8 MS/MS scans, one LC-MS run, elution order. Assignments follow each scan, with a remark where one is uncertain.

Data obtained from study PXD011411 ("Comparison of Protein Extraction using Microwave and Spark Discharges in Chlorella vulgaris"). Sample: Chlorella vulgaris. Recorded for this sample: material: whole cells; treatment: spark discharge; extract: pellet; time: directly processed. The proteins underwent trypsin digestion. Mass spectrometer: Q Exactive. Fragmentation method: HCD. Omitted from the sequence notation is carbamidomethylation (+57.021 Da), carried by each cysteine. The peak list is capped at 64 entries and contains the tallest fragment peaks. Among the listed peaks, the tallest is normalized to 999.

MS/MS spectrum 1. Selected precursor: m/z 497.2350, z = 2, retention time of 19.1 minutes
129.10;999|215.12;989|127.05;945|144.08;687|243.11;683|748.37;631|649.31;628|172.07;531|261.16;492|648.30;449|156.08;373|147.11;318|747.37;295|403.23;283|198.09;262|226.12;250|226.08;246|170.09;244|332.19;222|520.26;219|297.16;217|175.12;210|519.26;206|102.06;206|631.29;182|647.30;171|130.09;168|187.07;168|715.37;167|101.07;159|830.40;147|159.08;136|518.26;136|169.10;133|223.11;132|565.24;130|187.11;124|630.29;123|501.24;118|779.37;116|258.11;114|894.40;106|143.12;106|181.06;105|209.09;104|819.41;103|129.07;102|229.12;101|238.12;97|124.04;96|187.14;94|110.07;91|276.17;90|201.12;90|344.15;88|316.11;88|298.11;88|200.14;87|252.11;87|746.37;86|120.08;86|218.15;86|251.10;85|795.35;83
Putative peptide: VDTLM[+15.9949]NER
Confidence: 0.45
Observed mass: 992.455 Da
Peaks accounted for:
| m/z | ion |
|---|---|
| 175.12 | y1 |
| 102.06 | immonium E |
| 715.37 | y6-64 |
| 830.40 | y7-64 |
| 565.24 | y4 |
| 187.11 | a2 |
| 501.24 | y4-64 |
| 779.37 | y6 |
| 894.40 | y7 |

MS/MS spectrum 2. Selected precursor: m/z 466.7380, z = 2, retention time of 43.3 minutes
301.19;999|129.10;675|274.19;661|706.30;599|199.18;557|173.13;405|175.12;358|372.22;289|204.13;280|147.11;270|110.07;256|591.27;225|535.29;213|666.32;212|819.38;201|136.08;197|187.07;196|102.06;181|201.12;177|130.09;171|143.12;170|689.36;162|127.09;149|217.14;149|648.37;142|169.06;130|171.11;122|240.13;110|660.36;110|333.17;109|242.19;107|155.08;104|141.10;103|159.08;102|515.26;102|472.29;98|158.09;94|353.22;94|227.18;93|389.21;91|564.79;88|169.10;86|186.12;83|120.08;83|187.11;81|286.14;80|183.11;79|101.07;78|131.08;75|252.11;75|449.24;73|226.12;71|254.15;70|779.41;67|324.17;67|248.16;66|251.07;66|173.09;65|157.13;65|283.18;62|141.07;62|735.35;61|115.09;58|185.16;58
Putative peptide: LLDSDDVR
Confidence: 0.90
Chemical formula: C38H65N11O16
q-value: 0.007
Protein: Chalcone-flavonone isomerase family protein (D9Q98_009554, A0A9D4TFE6)
Observed mass: 931.461 Da
Peaks accounted for:
| m/z | ion |
|---|---|
| 274.19 | y2 |
| 706.30 | y6 |
| 199.18 | a2 |
| 175.12 | y1 |
| 591.27 | y5 |
| 819.38 | y7 |
| 158.09 | y1-17 |
| 227.18 | b2 |
| 389.21 | y3 |

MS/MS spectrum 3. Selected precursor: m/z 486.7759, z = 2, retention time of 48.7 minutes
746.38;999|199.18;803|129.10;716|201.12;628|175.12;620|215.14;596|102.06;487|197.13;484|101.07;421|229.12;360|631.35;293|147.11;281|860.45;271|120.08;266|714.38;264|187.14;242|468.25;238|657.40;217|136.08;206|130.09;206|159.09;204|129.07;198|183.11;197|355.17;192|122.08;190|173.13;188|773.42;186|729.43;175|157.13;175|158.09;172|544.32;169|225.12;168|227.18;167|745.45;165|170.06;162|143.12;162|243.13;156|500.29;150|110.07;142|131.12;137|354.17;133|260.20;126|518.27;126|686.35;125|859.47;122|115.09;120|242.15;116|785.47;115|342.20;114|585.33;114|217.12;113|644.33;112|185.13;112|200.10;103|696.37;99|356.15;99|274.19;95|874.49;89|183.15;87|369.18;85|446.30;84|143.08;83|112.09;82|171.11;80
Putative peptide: LIDLQNTR
Confidence: 0.85
Chemical formula: C41H73N13O14
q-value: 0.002
Protein: Ferritin (D9Q98_008599, A0A9D4YTW1)
Observed mass: 971.537 Da
Peaks accounted for:
| m/z | ion |
|---|---|
| 746.38 | y6 |
| 199.18 | a2 |
| 175.12 | y1 |
| 101.07 | immonium Q |
| 631.35 | y5 |
| 158.09 | y1-17 |
| 227.18 | b2 |
| 518.27 | y4 |
| 859.47 | y7 |
| 342.20 | b3 |
| 112.09 | immonium R-17 |

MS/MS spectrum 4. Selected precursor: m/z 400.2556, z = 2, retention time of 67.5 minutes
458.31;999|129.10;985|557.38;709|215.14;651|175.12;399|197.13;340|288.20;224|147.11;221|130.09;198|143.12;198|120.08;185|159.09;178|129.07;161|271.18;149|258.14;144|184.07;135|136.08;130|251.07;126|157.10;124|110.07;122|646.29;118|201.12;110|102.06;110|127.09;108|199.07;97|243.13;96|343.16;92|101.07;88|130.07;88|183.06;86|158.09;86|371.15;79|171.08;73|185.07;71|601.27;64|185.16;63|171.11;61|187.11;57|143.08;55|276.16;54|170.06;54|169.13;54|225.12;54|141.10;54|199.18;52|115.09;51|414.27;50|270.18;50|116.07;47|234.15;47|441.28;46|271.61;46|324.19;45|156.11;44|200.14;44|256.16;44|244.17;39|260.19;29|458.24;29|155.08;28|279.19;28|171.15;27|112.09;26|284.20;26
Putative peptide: no confident match
Observed mass: 798.497 Da

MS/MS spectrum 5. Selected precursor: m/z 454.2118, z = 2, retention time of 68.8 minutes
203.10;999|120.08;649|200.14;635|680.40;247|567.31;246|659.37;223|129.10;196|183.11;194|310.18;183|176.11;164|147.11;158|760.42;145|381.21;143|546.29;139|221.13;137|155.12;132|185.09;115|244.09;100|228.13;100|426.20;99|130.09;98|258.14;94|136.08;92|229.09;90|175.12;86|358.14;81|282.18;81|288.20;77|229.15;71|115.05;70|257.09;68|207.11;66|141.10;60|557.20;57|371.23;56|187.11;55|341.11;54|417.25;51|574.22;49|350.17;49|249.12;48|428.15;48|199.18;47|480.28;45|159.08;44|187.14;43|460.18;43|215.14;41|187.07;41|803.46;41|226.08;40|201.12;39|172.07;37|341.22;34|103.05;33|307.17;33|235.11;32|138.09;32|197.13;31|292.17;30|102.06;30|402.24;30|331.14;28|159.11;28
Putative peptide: GGNEISFPS
Confidence: 0.70
Observed mass: 906.409 Da
Peaks accounted for:
| m/z | ion |
|---|---|
| 203.10 | y2 |
| 120.08 | immonium F |
| 185.09 | y2-18 |
| 229.09 | b3 |
| 358.14 | b4 |
| 115.05 | b2 |
| 341.11 | b4-17 |
| 350.17 | y3 |
| 102.06 | immonium E |

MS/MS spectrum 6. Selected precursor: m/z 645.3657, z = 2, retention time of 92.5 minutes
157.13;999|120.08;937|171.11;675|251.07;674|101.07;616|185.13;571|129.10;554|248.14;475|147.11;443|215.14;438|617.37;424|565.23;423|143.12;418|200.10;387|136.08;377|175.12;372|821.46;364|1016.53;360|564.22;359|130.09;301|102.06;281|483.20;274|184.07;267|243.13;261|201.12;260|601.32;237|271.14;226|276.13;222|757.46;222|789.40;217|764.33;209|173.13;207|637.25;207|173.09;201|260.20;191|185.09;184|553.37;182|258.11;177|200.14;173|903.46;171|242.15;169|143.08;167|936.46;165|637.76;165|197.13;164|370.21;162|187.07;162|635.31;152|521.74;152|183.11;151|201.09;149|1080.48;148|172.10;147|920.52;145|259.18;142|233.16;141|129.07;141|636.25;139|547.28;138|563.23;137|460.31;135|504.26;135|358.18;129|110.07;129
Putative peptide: VAAQVGFPIM[+15.9949]IK
Confidence: 0.90
Chemical formula: C60H100N14O15S
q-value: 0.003
Protein: Biotin carboxylase (D9Q98_006158, A0A9D4TX37)
Observed mass: 1288.717 Da
Peaks accounted for:
| m/z | ion |
|---|---|
| 120.08 | immonium F |
| 171.11 | b2 |
| 101.07 | immonium Q |
| 129.10 | y1-18 |
| 147.11 | y1 |
| 617.37 | y5 |
| 143.12 | a2 |
| 821.46 | y7 |
| 130.09 | y1-17 |
| 271.14 | AAQ internal |
| 757.46 | y7-64 |
| 260.20 | y2 |
| 553.37 | y5-64 |
| 242.15 | b3 |
| 370.21 | b4 |
| 920.52 | y8 |

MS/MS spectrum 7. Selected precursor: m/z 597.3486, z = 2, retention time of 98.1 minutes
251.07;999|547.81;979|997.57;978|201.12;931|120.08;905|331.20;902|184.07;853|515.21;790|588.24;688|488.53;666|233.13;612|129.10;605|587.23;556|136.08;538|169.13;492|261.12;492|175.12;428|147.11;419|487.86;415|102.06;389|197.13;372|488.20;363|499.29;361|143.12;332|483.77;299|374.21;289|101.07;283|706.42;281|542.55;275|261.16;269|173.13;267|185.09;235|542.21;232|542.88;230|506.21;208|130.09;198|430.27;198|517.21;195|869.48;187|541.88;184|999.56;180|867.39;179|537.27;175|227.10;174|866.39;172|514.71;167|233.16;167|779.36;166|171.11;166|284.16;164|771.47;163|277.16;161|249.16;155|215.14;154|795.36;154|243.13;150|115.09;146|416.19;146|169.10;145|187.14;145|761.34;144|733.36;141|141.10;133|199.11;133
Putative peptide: VPPEEVLAALR
Confidence: 0.85
Chemical formula: C54H92N14O16
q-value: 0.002
Protein: Plastid lipid-associated protein/fibrillin conserved domain-containing protein (D9Q98_008515, A0A9D4YU59)
Observed mass: 1192.683 Da
Peaks accounted for:
| m/z | ion |
|---|---|
| 547.81 | y10^2+ |
| 997.57 | y9 |
| 169.13 | a2 |
| 175.12 | y1 |
| 102.06 | immonium E |
| 197.13 | b2 |
| 499.29 | y9^2+ |
| 771.47 | y7 |

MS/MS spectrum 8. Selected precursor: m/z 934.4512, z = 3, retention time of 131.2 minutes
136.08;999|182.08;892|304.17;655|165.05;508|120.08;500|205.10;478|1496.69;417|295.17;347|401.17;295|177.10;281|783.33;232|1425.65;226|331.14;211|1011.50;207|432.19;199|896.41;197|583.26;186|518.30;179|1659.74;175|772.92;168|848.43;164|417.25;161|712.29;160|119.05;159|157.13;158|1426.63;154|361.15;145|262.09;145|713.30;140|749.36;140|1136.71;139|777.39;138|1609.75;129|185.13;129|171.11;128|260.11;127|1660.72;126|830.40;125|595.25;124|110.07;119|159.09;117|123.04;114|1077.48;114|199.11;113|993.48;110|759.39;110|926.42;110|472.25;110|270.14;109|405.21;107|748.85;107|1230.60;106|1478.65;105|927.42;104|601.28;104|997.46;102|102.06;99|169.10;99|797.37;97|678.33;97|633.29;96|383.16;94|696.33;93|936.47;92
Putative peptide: GFVLTCVAYPTSDVTISTHQEEALY
Confidence: 0.90
Chemical formula: C125H189N29O42S
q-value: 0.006
Protein: Ferredoxin (D9Q98_004942, A0A9D4YWN5)
Observed mass: 2800.332 Da
Peaks accounted for:
| m/z | ion |
|---|---|
| 136.08 | immonium Y |
| 182.08 | y1 |
| 304.17 | b3 |
| 120.08 | immonium F |
| 205.10 | b2 |
| 295.17 | y2 |
| 401.17 | PTSD internal |
| 177.10 | a2 |
| 331.14 | CVA internal |
| 1011.50 | b9 |
| 432.19 | TCVA internal |
| 518.30 | b5 |
| 848.43 | b8 |
| 417.25 | b4 |
| 157.13 | AL-28 internal |
| 361.15 | TCV internal |
| 262.09 | TC internal |
| 777.39 | b7 |
| 185.13 | AL internal |
| 171.11 | VA internal |
| 260.11 | CV internal |
| 110.07 | immonium H |
| 1077.48 | y9 |
| 199.11 | PT internal |
| 993.48 | b9-18 |
| 759.39 | b7-18 |
| 601.28 | PTSDVT internal |
| 102.06 | immonium E |
| 678.33 | b6 |